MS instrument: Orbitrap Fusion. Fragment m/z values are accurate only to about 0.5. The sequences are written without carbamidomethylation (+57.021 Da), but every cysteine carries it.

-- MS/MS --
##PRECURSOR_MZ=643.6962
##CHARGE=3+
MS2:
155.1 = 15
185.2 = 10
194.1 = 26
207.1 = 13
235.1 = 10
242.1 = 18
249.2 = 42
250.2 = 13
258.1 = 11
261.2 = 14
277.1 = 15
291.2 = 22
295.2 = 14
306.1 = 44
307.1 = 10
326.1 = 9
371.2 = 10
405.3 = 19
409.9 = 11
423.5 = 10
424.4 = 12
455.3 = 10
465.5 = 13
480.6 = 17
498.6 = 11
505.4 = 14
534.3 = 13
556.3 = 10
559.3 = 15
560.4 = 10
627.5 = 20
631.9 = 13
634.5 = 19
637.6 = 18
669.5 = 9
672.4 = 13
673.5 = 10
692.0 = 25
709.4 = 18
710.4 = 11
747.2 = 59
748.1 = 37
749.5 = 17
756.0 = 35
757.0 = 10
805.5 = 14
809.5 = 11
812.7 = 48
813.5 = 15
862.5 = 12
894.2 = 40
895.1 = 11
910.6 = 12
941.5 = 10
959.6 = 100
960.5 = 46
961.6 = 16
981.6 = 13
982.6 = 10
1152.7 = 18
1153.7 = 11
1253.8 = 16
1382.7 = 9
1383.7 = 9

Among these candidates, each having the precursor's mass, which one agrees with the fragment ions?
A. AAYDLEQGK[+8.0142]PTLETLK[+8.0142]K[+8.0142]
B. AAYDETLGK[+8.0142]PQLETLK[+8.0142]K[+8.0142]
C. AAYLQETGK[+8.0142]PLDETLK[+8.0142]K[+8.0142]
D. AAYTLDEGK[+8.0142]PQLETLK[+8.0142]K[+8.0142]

Option C: AAYLQETGK[+8.0142]PLDETLK[+8.0142]K[+8.0142]. How many b and y ions does each candidate match? 10 for A, 8 for B, 18 for C and 8 for D.

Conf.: secure
Interpreted peaks:
155.1,y1
291.2,y2
306.1,b3
480.6,y8 2+
505.4,y4
534.3,b10 2+
627.5,y11 2+
634.5,y5
692.0,y12 2+
749.5,y6
756.0,y13 2+
812.7,y14 2+
862.5,y7
894.2,y15 2+
959.6,y8
960.5,y8 M+1
1152.7,y10
1153.7,y10 M+1
1253.8,y11
1382.7,y12
1383.7,y12 M+1